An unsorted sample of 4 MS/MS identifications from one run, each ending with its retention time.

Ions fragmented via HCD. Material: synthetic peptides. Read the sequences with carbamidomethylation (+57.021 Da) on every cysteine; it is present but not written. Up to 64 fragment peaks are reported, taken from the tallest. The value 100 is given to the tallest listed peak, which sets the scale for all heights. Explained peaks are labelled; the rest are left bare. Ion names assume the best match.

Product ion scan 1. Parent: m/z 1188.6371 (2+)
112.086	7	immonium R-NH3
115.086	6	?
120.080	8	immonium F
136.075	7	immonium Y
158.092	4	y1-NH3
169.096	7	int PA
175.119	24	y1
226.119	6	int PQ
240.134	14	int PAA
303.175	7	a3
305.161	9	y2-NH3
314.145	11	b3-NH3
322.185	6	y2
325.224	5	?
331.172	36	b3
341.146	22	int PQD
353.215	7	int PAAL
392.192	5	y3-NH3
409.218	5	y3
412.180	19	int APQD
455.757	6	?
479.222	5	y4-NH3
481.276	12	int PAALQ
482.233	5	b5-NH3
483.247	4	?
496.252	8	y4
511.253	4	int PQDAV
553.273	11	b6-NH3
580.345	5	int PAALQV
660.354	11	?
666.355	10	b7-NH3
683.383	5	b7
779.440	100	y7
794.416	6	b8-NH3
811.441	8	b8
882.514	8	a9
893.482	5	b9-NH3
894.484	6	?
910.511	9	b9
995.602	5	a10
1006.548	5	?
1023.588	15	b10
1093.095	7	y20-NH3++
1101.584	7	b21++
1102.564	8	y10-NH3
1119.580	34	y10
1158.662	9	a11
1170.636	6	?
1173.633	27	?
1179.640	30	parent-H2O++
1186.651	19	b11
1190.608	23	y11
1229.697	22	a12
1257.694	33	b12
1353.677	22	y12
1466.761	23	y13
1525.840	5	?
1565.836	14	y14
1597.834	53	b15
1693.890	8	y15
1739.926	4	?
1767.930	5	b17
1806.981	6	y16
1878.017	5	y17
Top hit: SSRPAALQVLYAPQDAVLSSFR
Confidence: 99%
Eluted at 50.2 min

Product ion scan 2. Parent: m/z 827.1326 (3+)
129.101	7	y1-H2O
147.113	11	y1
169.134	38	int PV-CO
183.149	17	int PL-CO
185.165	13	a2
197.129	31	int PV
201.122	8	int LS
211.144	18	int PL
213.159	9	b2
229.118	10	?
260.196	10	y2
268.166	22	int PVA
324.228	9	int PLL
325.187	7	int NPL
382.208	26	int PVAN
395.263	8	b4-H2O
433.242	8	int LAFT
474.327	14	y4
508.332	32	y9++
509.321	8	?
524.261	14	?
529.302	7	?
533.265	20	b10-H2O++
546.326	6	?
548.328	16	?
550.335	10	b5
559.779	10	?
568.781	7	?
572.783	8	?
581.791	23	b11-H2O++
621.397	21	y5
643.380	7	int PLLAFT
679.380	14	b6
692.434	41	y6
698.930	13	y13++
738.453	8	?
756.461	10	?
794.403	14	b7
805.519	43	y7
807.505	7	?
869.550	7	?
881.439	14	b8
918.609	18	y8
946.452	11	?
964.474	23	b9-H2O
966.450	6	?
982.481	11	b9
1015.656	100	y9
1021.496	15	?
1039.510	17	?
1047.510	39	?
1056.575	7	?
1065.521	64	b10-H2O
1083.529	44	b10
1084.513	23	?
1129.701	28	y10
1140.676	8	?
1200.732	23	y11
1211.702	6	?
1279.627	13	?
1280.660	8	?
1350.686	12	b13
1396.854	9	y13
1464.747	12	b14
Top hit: VLSLHEDSTTPVANPLLAFTLIK
Confidence: 99%
Eluted at 58.5 min

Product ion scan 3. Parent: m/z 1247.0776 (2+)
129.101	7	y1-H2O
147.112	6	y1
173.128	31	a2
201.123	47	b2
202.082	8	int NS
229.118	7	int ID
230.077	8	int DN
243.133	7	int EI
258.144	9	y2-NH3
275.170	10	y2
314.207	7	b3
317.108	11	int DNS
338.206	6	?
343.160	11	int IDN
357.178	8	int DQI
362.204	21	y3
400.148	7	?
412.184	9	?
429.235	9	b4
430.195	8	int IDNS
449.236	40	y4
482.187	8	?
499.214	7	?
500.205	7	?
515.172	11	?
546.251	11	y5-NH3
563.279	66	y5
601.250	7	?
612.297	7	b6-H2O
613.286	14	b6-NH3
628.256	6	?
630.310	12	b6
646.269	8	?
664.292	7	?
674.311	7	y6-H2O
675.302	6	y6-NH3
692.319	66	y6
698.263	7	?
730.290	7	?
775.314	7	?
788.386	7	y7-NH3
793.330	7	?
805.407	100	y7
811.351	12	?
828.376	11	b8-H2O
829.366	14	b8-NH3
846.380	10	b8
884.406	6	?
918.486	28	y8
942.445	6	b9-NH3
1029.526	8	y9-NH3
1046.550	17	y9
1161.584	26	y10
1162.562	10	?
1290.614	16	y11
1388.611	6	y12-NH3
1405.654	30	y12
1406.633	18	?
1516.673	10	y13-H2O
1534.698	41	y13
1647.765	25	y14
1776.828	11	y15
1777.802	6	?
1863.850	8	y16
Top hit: SLIDNSSEIEDEDQILENSSQK
Confidence: 99%
Eluted at 40.9 min

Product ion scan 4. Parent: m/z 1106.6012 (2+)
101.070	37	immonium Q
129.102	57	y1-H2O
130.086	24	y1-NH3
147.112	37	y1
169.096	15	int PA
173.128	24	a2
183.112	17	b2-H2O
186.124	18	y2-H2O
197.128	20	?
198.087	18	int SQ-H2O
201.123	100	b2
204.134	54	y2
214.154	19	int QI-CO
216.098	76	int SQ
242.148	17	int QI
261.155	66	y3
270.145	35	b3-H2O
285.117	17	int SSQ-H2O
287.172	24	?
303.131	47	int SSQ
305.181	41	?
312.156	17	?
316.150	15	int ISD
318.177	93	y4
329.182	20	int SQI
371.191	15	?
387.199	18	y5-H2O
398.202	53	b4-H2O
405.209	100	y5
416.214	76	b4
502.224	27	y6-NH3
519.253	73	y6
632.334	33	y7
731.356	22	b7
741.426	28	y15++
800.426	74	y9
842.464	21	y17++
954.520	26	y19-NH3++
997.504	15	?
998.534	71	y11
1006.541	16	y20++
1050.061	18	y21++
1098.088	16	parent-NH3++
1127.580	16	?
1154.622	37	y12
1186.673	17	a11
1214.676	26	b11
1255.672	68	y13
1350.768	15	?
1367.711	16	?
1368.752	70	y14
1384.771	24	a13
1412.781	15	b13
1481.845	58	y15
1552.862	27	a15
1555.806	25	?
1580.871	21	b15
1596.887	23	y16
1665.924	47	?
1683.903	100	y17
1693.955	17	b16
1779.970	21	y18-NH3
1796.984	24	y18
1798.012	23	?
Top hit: LSSQISDLLTRPTPALNSGGGK
Confidence: 99%
Eluted at 41.2 min